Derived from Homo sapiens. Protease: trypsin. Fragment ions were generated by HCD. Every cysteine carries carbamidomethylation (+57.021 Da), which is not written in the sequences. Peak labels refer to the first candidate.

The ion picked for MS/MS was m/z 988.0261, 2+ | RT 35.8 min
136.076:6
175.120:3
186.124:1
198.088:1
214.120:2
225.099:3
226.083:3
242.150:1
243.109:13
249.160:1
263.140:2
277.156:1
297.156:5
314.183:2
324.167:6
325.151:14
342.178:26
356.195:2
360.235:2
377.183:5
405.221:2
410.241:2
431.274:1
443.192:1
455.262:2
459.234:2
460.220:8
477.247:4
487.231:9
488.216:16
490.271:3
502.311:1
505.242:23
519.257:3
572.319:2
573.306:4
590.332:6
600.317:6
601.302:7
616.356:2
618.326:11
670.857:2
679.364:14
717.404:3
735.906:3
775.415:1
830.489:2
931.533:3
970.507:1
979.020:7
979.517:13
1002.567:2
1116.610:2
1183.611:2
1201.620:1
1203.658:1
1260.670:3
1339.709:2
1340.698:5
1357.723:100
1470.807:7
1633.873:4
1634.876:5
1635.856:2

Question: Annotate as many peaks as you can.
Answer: 136.076 is immonium Y; 175.120 is y1; 186.124 is int GK; 214.120 is int NV; 225.099 is b2-H2O; 226.083 is b2-NH3; 243.109 is b2; 249.160 is int YI-CO; 263.140 is int VY; 277.156 is int YI; 314.183 is a3; 324.167 is b3-H2O; 325.151 is b3-NH3; 342.178 is b3; 360.235 is y3; 377.183 is int NVY; 431.274 is y4; 477.247 is a4; 487.231 is b4-H2O; 488.216 is b4-NH3; 490.271 is int NVYI; 502.311 is y5; 505.242 is b4; 590.332 is a5; 600.317 is b5-H2O; 601.302 is b5-NH3; 616.356 is y6; 618.326 is b5; 670.857 is y14-NH3²⁺; 679.364 is y14²⁺; 717.404 is y7; 735.906 is y15²⁺; 830.489 is y8; 931.533 is y9; 979.020 is prec-H2O²⁺; 979.517 is prec-NH3²⁺; 1002.567 is y10; 1116.610 is y11; 1203.658 is y12; 1260.670 is y13; 1339.709 is y14-H2O; 1340.698 is y14-NH3; 1357.723 is y14; 1470.807 is y15; 1633.873 is y16; 1634.876 is y16 13C

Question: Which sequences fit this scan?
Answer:
#1 QNVYIPGSNATLTNAAGKR [99%]

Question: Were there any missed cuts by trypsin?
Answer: 1 found, after K18.

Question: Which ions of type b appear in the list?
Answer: b2, b3, b4 and b5.

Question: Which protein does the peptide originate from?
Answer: Protocadherin gamma-A1 (PCDHGA1, Q9Y5H4), residues 892 to 910 (not unique: other genes encoding it, 21).